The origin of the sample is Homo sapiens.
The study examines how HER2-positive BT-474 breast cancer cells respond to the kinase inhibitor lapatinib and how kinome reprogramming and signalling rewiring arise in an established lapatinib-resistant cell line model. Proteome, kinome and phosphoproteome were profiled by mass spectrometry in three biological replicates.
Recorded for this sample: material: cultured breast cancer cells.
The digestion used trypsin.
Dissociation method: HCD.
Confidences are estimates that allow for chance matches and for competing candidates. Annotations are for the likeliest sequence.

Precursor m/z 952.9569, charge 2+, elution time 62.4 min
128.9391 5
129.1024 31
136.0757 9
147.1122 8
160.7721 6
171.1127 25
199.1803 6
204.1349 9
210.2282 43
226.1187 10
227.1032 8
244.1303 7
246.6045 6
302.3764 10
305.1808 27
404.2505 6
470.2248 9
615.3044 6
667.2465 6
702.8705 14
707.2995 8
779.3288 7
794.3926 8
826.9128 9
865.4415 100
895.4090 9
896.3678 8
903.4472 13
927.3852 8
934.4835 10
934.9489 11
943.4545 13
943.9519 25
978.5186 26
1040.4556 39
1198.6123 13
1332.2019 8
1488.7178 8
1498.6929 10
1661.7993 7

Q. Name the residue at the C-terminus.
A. K, lysine.

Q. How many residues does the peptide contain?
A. 17 residues.

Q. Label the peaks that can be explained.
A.
147.1122,y1 +K
204.1349,y2 +G
305.1808,y3 +T
404.2505,y4 +V
865.4415,y8
978.5186,y9 +I
1198.6123,y11 +GY
1498.6929,y14 +GNE
1661.7993,y15 +Y
244.1303,b2 +DK
707.2995,b6
927.3852,b8 +GY
1040.4556,b9 +I
129.1024,y1-H2O
226.1187,b2-H2O
227.1032,b2-NH3
943.9519,precursor-H2O 2+
136.0757,imm. Y

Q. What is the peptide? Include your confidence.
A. DKYGNEGYIPSNYVTGK - 0.99